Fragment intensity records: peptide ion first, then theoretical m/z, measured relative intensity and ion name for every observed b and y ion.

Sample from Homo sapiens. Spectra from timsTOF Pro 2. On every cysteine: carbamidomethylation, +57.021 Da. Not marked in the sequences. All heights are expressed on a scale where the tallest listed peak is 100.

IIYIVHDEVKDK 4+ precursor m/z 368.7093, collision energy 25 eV
262.140 , 77 [y2]
390.235 , 53 [y3]
435.719 , 71 [y7++]
485.254 , 70 [y8++]
489.303 , 58 [y4]
541.796 , 100 [y9++]
541.798 , 88 [b9++]
618.346 , 76 [y5]
623.327 , 90 [y10++]
733.373 , 52 [y6]
870.432 , 34 [y7]
969.500 , 45 [y8]

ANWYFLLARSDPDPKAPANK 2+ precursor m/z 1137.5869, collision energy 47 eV
429.246 , 63 [y4]
725.430 , 88 [y7]
937.510 , 42 [y9]
1139.569 , 100 [y11]
1337.664 , 50 [b11]
1549.743 , 42 [b13]

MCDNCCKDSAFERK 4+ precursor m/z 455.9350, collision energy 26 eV
432.257 , 100 [y3]
490.762 , 37 [y8++]
570.777 , 95 [y9++]
579.325 , 77 [y4]
737.394 , 65 [y6]
852.421 , 86 [y7]
980.516 , 40 [y8]
1140.547 , 9 [y9]

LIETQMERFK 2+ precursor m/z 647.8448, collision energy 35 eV
227.175 , 51 [b2]
294.181 , 31 [y2]
356.218 , 39 [b3]
450.282 , 39 [y3]
457.266 , 27 [b4]
579.325 , 44 [y4]
585.324 , 34 [b5]
710.365 , 65 [y5]
716.365 , 30 [b6]
838.424 , 100 [y6]
939.472 , 86 [y7]
1001.508 , 60 [b8]
1068.514 , 81 [y8]
1148.577 , 22 [b9]
1181.598 , 30 [y9]

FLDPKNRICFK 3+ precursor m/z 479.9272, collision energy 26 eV
261.160 , 27 [b2]
376.187 , 81 [b3]
419.224 , 33 [y6++]
454.212 , 20 [y3]
483.271 , 11 [y7++]
531.797 , 92 [y8++]
572.800 , 13 [b9++]
589.311 , 100 [y9++]
645.853 , 41 [y10++]
646.334 , 40 [b10++]
723.397 , 27 [y5]
837.440 , 51 [y6]
965.535 , 14 [y7]
1144.593 , 15 [b9]

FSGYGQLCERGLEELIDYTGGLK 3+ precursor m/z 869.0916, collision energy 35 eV
292.129 , 82 [b3]
455.193 , 56 [b4]
475.287 , 63 [y5]
512.214 , 64 [b5]
554.798 , 52 [y10++]
599.769 , 50 [b10++]
619.319 , 39 [y11++]
638.351 , 88 [y6]
640.273 , 22 [b6]
684.822 , 58 [b12++]
704.372 , 61 [y13++]
749.343 , 69 [b13++]
753.357 , 65 [b7]
753.378 , 99 [y7]
782.422 , 81 [y14++]
813.865 , 85 [b14++]
846.944 , 71 [y15++]
866.462 , 75 [y8]
870.406 , 59 [b15++]
913.387 , 38 [b8]
926.949 , 56 [b16++]
926.959 , 26 [y16++]
979.546 , 47 [y9]
983.501 , 49 [y17++]
984.462 , 64 [b17++]
1047.530 , 72 [y18++]
1065.994 , 49 [b18++]
1076.041 , 100 [y19++]
1108.589 , 31 [y10]
1116.518 , 52 [b19++]
1157.573 , 56 [y20++]
1186.084 , 69 [y21++]
1229.600 , 49 [y22++]
1230.081 , 44 [b22++]
1237.631 , 32 [y11]
1350.715 , 29 [y12]
1368.636 , 31 [b12]

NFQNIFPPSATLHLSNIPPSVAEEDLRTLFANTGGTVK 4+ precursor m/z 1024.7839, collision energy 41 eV
347.229 , 41 [y3]
390.177 , 37 [b3]
504.220 , 47 [b4]
617.304 , 100 [b5]
689.396 , 60 [y13++]
734.373 , 91 [b13++]
764.373 , 53 [b6]
894.468 , 6 [y9]
996.521 , 85 [b18++]
1007.552 , 35 [y10]
1053.047 , 7 [y20++]
1101.574 , 68 [y21++]

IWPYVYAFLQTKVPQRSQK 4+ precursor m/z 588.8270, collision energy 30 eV
300.171 , 71 [b2]
323.685 , 68 [y5++]
372.212 , 75 [y6++]
421.746 , 91 [y7++]
485.793 , 7 [y8++]
536.317 , 100 [y9++]
600.346 , 65 [y10++]
656.888 , 52 [y11++]
730.423 , 57 [y12++]
743.416 , 46 [y6]
765.941 , 79 [y13++]
805.443 , 53 [b13++]
842.484 , 31 [y7]
847.473 , 74 [y14++]
897.007 , 60 [y15++]
978.539 , 45 [y16++]
1071.627 , 28 [y9]

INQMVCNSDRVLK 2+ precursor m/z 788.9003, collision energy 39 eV
260.197 , 66 [y2]
356.193 , 100 [b3]
487.233 , 22 [b4]
515.366 , 58 [y4]
586.302 , 42 [b5]
630.393 , 60 [y5]
717.425 , 19 [y6]
831.468 , 40 [y7]
947.407 , 30 [b8]
991.499 , 46 [y8]
1090.567 , 55 [y9]
1218.535 , 81 [b10]
1221.608 , 81 [y10]
1317.604 , 31 [b11]
1349.666 , 51 [y11]
1430.688 , 14 [b12]
1463.709 , 23 [y12]

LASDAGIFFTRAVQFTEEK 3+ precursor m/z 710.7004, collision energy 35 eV
405.198 , 75 [y3]
458.225 , 62 [b5]
506.246 , 55 [y4]
515.246 , 70 [b6]
653.314 , 52 [y5]
678.351 , 49 [y11++]
751.886 , 24 [y12++]
775.398 , 65 [b8]
781.373 , 56 [y6]
808.428 , 61 [y13++]
836.938 , 67 [y14++]
872.457 , 55 [y15++]
927.973 , 54 [b17++]
929.970 , 72 [y16++]
973.486 , 100 [y17++]
1009.005 , 83 [y18++]
1355.695 , 28 [y11]

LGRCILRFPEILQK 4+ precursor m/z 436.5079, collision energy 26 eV
327.214 , 100 [b3]
388.255 , 44 [y3]
435.261 , 72 [b7++]
487.245 , 41 [b4]
501.340 , 58 [y4]
508.795 , 4 [b8++]
572.348 , 37 [y9++]
621.842 , 82 [b10++]
678.384 , 48 [b11++]